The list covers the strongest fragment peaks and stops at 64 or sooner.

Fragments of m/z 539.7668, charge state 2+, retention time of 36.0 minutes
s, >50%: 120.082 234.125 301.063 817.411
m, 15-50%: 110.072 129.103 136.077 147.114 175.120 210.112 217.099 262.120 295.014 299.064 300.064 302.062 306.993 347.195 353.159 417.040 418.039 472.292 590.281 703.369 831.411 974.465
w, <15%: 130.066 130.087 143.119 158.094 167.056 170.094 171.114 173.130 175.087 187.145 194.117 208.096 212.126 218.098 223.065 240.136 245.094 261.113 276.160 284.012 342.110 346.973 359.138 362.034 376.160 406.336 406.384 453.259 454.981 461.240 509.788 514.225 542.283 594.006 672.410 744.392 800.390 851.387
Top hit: NFNLENAEK (0.99)
Modifications: none
Mass error: +9.2 ppm
Intensity explained: 42%
Bonds covered: 7 of 8
Protein match: Serine/threonine-protein kinase Nek10 (NEK10, Q6ZWH5)
Residues: 888-896
Order not fixed by the main ion series: N1-F2
Identified fragments: 147.114 = y1 | 276.160 = y2 | 347.195 = y3 | 461.240 = y4 | 590.281 = y5 | 703.369 = y6 | 817.411 = y7 | 262.120 = b2 | 376.160 = b3 | 129.103 = y1-H2O | 130.087 = y1-NH3 | 800.390 = y7-NH3 | 245.094 = b2-NH3 | 359.138 = b3-NH3 | 234.125 = a2 | 120.082 = imm(F)

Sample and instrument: The sample under study is from Homo sapiens. The peptide ions were fragmented by HCD.